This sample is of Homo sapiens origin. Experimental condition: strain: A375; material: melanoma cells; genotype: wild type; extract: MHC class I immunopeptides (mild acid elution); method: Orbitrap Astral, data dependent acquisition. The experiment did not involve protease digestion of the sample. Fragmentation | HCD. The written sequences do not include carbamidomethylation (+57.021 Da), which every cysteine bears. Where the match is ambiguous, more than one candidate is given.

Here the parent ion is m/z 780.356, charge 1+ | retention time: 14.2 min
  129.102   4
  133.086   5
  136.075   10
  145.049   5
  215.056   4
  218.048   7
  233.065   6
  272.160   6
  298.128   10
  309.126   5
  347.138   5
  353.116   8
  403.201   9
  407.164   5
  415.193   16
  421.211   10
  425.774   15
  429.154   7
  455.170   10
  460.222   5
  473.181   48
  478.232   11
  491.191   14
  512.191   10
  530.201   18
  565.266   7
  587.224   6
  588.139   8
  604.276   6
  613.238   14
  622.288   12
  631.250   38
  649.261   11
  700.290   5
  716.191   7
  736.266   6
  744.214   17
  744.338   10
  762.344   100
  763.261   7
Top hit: GTGSGMGTL
Conf.: very high
Modifications: none | Formula: C30H53N9O13S | Calculated mass: 779.3484 Da | Matched intensity: 59% | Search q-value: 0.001 | Neutral mass: 779.349 Da | Residues whose order the peaks leave open: G1-T2, G7-T8
Fragment assignments: 762.344 [precursor-H2O], 473.181 [b6-H2O], 631.250 [b8-H2O], 530.201 [b7-H2O], 491.191 [b6], 622.288 [y7], 478.232 [y5], 649.261 [b8], 421.211 [y4], 403.201 [y4-H2O], 565.266 [y6], 604.276 [y7-H2O], 272.160 [y3-H2O], 347.138 [int(GMGT)], 460.222 [y5-H2O]